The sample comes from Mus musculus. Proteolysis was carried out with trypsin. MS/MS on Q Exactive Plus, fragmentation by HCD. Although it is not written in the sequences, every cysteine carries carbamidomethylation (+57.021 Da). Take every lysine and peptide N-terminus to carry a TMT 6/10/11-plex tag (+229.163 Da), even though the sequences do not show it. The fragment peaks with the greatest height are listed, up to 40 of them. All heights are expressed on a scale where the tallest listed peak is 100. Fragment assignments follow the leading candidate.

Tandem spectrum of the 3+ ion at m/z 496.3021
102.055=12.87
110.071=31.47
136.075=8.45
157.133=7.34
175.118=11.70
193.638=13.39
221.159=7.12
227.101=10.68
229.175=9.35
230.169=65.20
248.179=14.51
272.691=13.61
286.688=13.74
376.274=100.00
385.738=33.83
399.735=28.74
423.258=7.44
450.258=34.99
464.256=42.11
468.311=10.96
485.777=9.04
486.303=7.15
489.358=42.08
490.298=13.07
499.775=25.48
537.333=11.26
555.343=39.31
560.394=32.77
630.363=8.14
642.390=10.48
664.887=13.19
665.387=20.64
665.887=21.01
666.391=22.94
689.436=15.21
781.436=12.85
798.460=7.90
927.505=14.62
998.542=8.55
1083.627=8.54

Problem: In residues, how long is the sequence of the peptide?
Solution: 9 residues in total.

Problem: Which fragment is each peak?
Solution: {"376.274": "y1", "489.358": "y2", "560.394": "y3", "689.436": "y4", "193.638": "b1++", "286.688": "b3++", "798.460": "b5", "399.735": "b5++", "927.505": "b6", "464.256": "b6++", "998.542": "b7", "499.775": "b7++", "1083.627": "y8-H2O", "468.311": "b2-NH3", "555.343": "b3-NH3", "781.436": "b5-NH3", "490.298": "parent-H2O+++", "227.101": "internal PE", "102.055": "imm. E", "230.169": "tag ion"}

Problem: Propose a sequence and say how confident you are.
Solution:
1) RVSPEEAIK 0.99

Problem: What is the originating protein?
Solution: Eukaryotic translation initiation factor 2 subunit 1 (Eif2s1, Q6ZWX6), residues 89 to 97.

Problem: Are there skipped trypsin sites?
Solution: n = 1; after R1.